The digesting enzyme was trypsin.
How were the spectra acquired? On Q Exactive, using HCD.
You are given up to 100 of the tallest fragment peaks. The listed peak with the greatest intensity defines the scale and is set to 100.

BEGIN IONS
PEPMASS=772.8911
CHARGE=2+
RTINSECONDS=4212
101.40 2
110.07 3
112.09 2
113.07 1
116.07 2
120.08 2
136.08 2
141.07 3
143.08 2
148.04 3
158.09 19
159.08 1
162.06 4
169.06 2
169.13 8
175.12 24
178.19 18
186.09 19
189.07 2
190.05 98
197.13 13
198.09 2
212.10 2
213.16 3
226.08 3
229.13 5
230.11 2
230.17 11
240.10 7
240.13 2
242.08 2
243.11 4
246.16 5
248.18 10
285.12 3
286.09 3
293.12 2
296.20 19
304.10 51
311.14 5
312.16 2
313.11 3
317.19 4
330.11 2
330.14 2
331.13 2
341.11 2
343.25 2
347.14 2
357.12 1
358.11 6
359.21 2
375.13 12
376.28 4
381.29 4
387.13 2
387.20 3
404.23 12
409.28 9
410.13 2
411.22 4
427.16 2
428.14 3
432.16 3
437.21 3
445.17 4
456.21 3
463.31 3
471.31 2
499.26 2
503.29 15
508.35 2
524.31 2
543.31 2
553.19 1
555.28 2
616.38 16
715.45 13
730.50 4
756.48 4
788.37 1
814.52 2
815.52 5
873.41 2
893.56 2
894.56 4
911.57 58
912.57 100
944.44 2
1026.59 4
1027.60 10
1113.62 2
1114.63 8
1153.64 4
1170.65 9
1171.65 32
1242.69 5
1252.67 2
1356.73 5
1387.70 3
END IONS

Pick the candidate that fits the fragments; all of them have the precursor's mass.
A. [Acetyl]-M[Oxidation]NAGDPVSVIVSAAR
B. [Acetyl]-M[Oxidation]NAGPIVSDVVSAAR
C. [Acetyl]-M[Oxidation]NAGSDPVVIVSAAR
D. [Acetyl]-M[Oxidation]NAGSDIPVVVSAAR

It's C: [Acetyl]-M[Oxidation]NAGSDPVVIVSAAR.

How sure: firm
Peak labels:
  175.12 y_1 +R
  246.16 y_2 +A
  317.19 y_3 +A
  404.23 y_4 +S
  503.29 y_5 +V
  616.38 y_6 +I
  715.45 y_7 +V
  814.52 y_8 +V
  911.57 y_9 +P
  1026.59 y_10 +D
  1113.62 y_11 +S
  1170.65 y_12 +G
  190.05 b_1 +[Acetyl]-M[Oxidation]
  304.10 b_2 +N
  375.13 b_3 +A
  432.16 b_4 +G
  158.09 y_1-NH3
  229.13 y_2-NH3
  387.20 y_4-NH3
  893.56 y_9-H2O
  240.10 b_2-CH4SO
  286.09 b_2-H2O
  311.14 b_3-CH4SO
  357.12 b_3-H2O
  358.11 b_3-NH3
  162.06 a_1
  347.14 a_3
  141.07 internal SA-H2O
  143.08 internal AA
  159.08 internal SA
  169.13 internal PV-CO
  186.09 internal NA
  197.13 internal PV
  212.10 internal SAA-H2O
  213.16 internal VI
  230.11 internal SAA
  243.11 internal NAG
  296.20 internal PVV
  312.16 internal DPV
  330.14 internal NAGS
  331.13 internal AGSD
  409.28 internal PVVI
  411.22 internal DPVV
  508.35 internal PVVIV
  112.09 Imm-R-NH3